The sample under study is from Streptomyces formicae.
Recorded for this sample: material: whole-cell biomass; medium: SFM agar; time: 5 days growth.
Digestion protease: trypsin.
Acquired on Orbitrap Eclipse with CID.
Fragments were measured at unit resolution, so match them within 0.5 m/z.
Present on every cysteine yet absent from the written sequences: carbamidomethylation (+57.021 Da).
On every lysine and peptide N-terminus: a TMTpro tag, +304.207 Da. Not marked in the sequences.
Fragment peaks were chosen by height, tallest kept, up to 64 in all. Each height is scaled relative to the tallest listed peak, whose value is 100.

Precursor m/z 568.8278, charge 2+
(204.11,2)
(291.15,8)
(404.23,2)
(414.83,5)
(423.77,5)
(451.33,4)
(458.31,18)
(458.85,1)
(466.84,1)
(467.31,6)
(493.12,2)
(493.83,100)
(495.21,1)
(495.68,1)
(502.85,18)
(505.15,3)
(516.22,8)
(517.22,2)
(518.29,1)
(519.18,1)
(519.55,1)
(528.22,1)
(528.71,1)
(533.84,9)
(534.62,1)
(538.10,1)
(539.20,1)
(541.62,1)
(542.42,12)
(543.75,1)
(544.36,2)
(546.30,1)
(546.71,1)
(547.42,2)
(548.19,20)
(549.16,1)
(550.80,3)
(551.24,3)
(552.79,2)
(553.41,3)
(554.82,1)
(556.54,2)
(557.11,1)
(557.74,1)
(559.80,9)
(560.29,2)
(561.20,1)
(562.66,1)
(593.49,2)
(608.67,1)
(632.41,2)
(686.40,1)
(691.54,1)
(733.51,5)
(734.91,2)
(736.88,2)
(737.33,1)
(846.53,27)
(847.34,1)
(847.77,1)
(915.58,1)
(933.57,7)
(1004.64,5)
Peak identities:
mz,ion
291.15,y3
404.23,y4
632.41,b3
733.51,b4
846.53,b5
933.57,b6
1004.64,b7
559.80,p-H2O^2
847.34,b5 13C
ID: IDVTISAN
Confidence: high, 99%
Not ruled out: none found
PTMs: only the fixed ones; Calculated mass: 1135.6409 Da; Matched intensity: 20%; Bond coverage: 5 of 7; Protein: Oligopeptide ABC transporter, periplasmic oligopeptide-binding protein OppA (KY5_5630, A0A291QGG7); Residues: 273-280